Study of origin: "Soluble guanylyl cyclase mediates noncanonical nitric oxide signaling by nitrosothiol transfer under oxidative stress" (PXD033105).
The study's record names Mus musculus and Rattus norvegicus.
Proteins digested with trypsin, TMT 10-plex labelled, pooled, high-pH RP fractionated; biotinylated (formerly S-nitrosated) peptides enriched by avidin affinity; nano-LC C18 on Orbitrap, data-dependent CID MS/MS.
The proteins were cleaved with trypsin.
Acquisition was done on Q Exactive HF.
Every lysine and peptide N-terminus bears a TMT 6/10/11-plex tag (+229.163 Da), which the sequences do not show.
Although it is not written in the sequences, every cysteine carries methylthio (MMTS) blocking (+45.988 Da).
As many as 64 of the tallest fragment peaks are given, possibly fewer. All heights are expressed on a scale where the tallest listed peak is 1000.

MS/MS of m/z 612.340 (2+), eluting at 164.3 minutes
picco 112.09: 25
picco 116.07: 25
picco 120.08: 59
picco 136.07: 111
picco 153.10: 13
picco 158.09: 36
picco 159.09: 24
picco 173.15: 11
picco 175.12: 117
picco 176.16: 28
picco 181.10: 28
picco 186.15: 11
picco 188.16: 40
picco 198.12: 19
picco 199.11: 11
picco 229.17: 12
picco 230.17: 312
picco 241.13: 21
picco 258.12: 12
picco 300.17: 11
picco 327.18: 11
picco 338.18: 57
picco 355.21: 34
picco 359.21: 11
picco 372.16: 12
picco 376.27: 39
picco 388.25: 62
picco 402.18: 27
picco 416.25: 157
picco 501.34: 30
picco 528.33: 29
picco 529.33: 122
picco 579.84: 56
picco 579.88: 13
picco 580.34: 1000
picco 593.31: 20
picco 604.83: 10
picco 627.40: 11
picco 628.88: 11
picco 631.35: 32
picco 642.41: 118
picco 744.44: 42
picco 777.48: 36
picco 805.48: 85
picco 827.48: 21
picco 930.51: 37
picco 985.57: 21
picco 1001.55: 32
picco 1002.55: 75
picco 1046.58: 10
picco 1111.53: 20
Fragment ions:
| m/z | ion |
|---|---|
| 112.09 | imm(R-NH3) |
| 136.07 | imm(Y) |
| 158.09 | y1-NH3 |
| 159.09 | imm(W) |
| 175.12 | y1 |
| 230.17 | intact tag |
| 355.21 | y3-CH4SO |
| 388.25 | a1 |
| 402.18 | y3-NH3 |
| 416.25 | b1 |
| 501.34 | a2 |
| 529.33 | b2 |
| 580.34 | precursor-CH4SO++ |
| 631.35 | y5-CH4SO |
| 642.41 | b3 |
| 744.44 | y6-CH4SO |
| 777.48 | a4 |
| 805.48 | b4 |
| 985.57 | b6-CH4SO |
Potential peptides:
#1 WLLYPM[Oxidation]R: near certain, 98%
Mods: oxidation on M6
Elemental formula: C56[13C]4H91N12[15N]O12S
Calculated mass: 1222.6735 Da
Bonds covered: 5 of 6
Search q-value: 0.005